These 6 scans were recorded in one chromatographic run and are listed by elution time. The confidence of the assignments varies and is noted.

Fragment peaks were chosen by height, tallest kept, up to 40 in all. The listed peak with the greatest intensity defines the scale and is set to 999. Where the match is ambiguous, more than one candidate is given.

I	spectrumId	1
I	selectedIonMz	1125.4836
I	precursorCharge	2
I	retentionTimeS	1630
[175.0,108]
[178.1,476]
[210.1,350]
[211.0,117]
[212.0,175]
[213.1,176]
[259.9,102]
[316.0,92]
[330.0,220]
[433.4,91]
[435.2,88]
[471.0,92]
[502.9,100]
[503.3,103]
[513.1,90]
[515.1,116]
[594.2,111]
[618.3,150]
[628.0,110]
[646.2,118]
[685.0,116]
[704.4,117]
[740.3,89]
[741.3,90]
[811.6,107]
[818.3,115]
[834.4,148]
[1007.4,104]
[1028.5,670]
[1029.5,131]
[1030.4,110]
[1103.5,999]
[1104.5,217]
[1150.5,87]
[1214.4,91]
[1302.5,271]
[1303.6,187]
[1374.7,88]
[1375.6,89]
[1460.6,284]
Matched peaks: y1 +R (175.0), y4 +AQE (503.3), y5 +D (618.3), y7 +SE (834.4), y10 +PAT (1103.5), y12 +AQ (1302.5), y14 +SA (1460.6), b3 +EEA (330.0), y11-NH3 (1214.4), a6 (515.1), y10 M+1 (1104.5), y12 M+1 (1303.6)
Putative peptide: EEAVGGSC(+57.02)SAAQPATSEDAQER
Match probability: 90%
Mods: carbamidomethylation on C8
Formula: C87H140N28O40S
Cleavage: one end was not made by the enzyme
Residues the ladder does not order: E1-A3, V4-C8, S9-A10, A11-Q12, P13-T15, S16-E17, A19-E21

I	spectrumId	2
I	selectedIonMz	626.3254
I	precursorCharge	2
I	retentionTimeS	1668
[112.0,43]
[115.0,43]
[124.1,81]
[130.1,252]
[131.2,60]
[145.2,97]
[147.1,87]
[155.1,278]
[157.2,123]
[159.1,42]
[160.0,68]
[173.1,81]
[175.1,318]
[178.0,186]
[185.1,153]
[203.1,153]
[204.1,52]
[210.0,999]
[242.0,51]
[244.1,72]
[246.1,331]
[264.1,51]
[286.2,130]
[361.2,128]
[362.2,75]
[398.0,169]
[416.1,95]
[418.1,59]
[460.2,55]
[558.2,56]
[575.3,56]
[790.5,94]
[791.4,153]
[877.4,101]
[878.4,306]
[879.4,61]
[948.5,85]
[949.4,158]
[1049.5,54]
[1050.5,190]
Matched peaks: y1 +K (147.1), y3 +TL (361.2), y4 +V (460.2), y5 +D (575.3), y7 +SQ (790.5), y8 +S (877.4), y9 +A (948.5), y10 +T (1049.5), b2 +TT (203.1), y1-NH3 (130.1), y5-NH3 (558.2), b2-H2O (185.1), b3-H2O (286.2), a2 (175.1)
Putative peptide: TTTASSQDVTLK
Match probability: 99%
Mods: none
Formula: C51H90N14O22
Cleavage: one end was not made by the enzyme
Residues the ladder does not order: S6-Q7, T10-L11

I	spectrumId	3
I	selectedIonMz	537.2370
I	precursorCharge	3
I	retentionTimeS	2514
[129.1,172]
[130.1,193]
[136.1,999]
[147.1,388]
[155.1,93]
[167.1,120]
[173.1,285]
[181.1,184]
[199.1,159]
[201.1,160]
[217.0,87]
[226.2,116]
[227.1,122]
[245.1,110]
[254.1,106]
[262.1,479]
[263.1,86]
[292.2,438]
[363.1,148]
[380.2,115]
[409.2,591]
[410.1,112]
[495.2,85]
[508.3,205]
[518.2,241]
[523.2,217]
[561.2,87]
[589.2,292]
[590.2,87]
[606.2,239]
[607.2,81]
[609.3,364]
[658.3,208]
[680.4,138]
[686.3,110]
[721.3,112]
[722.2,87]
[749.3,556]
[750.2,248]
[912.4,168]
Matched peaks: y1 +K (147.1), y2 +D (262.1), y3 +F (409.2), y4 +V (508.3), y5 +T (609.3), y6 +A (680.4), y10^2 (606.2), y1-H2O (129.1), y1-NH3 (130.1), y2-NH3 (245.1), b4-H2O (518.2), b5-H2O (589.2), b7-H2O (912.4), Imm-Y (136.1), y3 M+1 (410.1), b5-H2O M+1 (590.2)
Putative peptide: (+57.02)-EDPHAC(+57.02)YATVFDK
Match probability: 50%
Alternatives: E(+57.02)DPHAC(+57.02)YATVFDK (15%); EDPH(+57.02)AC(+57.02)YATVFDK (5%)
The site of the modification is ambiguous.

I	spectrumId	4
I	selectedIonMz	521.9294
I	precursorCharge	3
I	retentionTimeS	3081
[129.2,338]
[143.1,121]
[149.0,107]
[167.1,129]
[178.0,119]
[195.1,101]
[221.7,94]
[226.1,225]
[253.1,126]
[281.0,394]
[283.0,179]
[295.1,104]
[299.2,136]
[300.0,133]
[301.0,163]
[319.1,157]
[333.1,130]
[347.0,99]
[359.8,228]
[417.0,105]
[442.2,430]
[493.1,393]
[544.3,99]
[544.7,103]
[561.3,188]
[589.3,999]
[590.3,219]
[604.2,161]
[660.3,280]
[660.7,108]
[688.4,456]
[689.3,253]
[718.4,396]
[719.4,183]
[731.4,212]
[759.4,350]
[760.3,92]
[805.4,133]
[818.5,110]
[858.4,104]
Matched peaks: y2 +WK (333.1), y2^2 (167.1), y3 +C(+57.02) (493.1), y5 +PQ (718.4), y5^2 (359.8), y6 +S (805.4), b3 +(+57.02)-LRD (442.2), b3^2 (221.7), b4 +F (589.3), b4^2 (295.1), b5 +V (688.4), b6 +A (759.4), y1-H2O (129.2), y7-H2O (858.4), a1 (143.1), a2 (299.2), a4 (561.3), b4 M+1 (590.3), b5 M+1 (689.3), y5 M+1 (719.4), b6 M+1 (760.3)
Putative peptide: (+57.02)-LRDFVASPQC(+57.02)WK
Match probability: 65%
Alternatives: LRD(+57.02)FVASPQC(+57.02)WK (10%)
The site of the modification is ambiguous.

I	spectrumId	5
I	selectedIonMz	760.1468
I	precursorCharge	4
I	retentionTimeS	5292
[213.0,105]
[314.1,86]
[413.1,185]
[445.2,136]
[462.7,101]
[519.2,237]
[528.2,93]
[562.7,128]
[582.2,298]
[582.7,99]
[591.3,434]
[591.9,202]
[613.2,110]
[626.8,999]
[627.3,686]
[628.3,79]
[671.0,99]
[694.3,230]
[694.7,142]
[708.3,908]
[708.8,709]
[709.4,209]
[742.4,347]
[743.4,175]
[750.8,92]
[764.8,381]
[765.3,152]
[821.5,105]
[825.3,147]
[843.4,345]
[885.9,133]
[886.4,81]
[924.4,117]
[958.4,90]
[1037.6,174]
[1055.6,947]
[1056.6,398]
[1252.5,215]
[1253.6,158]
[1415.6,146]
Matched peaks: y5 (445.2), y8 +PAE (742.4), y9 +T (843.4), y10 +D (958.4), y11 +P (1055.6), y11^2 (528.2), b4 (613.2), b6 +PD (825.3), b6^2 (413.1), b7 +V (924.4), b7^2 (462.7), b8 +L (1037.6), b8^2 (519.2), b9^2 +S (562.7), b11 +GA (1252.5), b11^2 (626.8), b12 +Y (1415.6), b12^2 (708.3), b13^2 +I (764.8), b14^2 +I (821.5), b15^2 +E (885.9), b18^3 +VIP (694.3), b10^2 or b15^3 (591.3), y8 M+1 (743.4), y11 M+1 (1056.6), b11 M+1 (1253.6)
Putative peptide: (+57.02)-HRDFPDVLSGAYIIEVIPDTPAEAGGLK
Match probability: 45%
Alternatives: (+57.02)-HRDFPDVISGAYIIEVIPDTPAEAGGLK (20%); H(+57.02)RDFPDVLSGAYIIEVIPDTPAEAGGLK (5%)

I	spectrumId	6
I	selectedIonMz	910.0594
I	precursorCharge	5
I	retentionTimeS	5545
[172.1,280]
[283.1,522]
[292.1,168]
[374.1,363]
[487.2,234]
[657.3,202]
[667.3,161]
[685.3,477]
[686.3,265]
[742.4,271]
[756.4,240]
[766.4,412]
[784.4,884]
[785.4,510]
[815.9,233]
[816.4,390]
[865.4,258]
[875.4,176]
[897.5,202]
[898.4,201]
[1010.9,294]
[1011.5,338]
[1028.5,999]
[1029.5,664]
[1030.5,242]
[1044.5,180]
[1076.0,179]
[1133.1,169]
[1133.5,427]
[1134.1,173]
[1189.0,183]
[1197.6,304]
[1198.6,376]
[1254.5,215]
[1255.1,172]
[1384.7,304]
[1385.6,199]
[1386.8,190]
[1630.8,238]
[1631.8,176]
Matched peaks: y8 (1028.5), y11 +NNK (1384.7), y12^2 +V (742.4), y13 +F (1630.8), y13^2 (816.4), y14^2 +V (865.4), y17^2 +EYQ(+0.98) (1076.0), y19^2 +EN (1197.6), b6 (685.3), b7 +V (784.4), b21^2 (1198.6), b6-H2O (667.3), b7-H2O (766.4), a6 (657.3), a7 (756.4), y16^2 or y8-NH3 (1011.5), y18^2 or b20-NH3^2 (1133.5), y19-NH3^2 or y19-H2O^2 (1189.0), b6 M+1 (686.3), b7 M+1 (785.4), y8 M+1 (1029.5), y11 M+1 (1385.6), y13 M+1 (1631.8)
Putative peptide: LHTDAFVPGQPFELQFLVLENEYQ(+0.98)VFVNNKPIC(+57.02)QFAHR
Match probability: 40%
Alternatives: LHTDAFVPGQPFELQFLVLEN(+0.98)EYQVFVNNKPIC(+57.02)QFAHR (35%); LHTDAFVPGQPFELQFLVLENEYQVFVN(+0.98)NKPIC(+57.02)QFAHR (5%); LHTDAFVPGQPFELQFLVLENEYQVFVNN(+0.98)KPIC(+57.02)QFAHR (5%)
The site of the modification is ambiguous.

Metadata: Proteins were digested with trypsin. These are HCD spectra. Fragment masses are of low resolution, good to about 0.5 m/z.